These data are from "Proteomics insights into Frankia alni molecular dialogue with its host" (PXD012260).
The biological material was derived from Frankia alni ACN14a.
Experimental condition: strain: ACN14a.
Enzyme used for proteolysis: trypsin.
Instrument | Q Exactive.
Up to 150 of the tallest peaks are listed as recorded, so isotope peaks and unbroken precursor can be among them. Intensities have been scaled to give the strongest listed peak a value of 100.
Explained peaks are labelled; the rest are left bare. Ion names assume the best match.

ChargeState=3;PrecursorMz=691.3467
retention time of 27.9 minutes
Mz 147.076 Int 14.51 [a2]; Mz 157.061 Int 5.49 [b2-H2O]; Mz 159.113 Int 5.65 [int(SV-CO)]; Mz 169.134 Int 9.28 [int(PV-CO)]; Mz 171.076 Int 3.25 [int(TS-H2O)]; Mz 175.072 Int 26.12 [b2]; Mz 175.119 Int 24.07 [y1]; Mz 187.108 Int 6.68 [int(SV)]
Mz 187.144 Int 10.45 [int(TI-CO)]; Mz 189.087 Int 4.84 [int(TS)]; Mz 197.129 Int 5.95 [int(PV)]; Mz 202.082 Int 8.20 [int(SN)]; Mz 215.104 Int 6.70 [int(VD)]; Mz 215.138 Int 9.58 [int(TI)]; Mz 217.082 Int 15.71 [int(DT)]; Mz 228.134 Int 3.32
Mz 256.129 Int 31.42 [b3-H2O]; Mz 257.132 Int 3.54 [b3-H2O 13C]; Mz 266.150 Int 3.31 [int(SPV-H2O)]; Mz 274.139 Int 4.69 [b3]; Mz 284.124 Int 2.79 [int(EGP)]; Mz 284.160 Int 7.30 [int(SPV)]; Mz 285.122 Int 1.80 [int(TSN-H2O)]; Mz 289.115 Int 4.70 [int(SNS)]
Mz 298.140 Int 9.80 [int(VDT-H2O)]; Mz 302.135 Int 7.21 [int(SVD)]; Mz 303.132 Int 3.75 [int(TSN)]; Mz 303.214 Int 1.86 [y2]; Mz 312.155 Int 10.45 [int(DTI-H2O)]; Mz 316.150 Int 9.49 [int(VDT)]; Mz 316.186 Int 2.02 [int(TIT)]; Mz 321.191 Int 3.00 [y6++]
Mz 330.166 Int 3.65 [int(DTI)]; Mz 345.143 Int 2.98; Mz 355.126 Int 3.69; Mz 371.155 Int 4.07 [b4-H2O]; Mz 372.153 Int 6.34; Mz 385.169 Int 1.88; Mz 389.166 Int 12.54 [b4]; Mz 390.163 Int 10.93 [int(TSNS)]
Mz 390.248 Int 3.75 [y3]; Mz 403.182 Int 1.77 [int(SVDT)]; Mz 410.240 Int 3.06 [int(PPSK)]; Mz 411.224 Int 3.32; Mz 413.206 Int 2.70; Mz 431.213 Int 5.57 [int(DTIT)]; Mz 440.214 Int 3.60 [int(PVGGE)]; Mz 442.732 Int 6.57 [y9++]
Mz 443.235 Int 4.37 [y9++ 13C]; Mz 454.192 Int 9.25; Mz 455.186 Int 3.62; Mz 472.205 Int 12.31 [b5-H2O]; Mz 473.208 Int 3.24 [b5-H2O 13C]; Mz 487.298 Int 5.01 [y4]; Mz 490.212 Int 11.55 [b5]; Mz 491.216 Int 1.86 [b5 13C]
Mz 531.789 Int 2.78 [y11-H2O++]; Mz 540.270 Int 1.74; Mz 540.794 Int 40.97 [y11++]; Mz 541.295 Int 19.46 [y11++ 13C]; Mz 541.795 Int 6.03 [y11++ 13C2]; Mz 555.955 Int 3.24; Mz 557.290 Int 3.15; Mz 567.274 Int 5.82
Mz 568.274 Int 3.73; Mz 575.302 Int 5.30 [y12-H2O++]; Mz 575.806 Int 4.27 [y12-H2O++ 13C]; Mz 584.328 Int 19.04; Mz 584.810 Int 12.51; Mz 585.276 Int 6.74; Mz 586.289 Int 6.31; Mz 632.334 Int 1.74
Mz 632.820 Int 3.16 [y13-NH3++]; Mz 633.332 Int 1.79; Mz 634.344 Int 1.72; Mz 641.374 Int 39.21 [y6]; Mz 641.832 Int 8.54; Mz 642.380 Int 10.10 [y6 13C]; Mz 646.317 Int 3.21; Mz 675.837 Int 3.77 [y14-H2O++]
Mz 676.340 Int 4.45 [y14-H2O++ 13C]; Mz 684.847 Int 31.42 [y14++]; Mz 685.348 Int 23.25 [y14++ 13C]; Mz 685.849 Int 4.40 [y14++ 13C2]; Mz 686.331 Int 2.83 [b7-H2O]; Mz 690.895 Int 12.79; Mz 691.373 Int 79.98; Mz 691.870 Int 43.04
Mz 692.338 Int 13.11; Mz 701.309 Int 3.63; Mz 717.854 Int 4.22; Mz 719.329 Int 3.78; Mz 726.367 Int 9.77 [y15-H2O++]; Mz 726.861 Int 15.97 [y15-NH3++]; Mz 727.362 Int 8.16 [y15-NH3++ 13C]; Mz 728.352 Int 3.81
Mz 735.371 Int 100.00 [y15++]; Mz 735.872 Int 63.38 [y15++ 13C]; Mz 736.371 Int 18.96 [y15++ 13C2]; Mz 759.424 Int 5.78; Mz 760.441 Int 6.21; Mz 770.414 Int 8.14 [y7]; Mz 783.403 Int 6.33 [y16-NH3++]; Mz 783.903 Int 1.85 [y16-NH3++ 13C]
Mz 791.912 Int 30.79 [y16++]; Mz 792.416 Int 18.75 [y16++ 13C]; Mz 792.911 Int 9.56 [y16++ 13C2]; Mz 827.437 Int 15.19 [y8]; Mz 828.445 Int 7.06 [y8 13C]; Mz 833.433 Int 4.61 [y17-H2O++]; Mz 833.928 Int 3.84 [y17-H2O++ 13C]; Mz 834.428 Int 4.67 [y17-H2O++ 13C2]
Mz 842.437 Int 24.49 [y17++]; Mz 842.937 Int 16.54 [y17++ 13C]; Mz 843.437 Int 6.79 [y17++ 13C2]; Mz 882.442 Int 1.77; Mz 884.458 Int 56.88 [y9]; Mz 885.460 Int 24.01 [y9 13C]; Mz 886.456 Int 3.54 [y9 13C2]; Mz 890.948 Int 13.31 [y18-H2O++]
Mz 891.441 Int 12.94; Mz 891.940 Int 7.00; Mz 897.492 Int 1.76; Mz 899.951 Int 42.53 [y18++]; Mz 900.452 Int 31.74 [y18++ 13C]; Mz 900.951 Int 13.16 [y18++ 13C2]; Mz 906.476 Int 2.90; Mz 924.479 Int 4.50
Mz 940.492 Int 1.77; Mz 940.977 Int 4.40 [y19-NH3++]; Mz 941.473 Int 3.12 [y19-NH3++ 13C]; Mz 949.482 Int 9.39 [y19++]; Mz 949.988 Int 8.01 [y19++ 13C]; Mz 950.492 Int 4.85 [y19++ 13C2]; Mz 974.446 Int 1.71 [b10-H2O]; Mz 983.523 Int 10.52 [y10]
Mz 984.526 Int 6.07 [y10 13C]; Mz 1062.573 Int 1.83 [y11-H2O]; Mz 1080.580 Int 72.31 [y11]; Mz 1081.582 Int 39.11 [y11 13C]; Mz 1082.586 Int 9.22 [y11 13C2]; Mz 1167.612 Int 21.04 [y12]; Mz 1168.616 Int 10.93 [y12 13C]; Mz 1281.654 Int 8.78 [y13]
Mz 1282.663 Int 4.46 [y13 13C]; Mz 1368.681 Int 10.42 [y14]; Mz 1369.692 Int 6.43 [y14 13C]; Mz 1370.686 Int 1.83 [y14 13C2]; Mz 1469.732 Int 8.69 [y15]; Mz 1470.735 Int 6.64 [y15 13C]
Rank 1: SSVDTITSNSPVGGEGPPSKR
Probability: 0.99
Formula: C85H142N26O34; Calculated mass: 2071.0182 Da; Species: Frankia alni; Precursor neutral mass: 2071.018 Da; Order taken from the database: G16-P17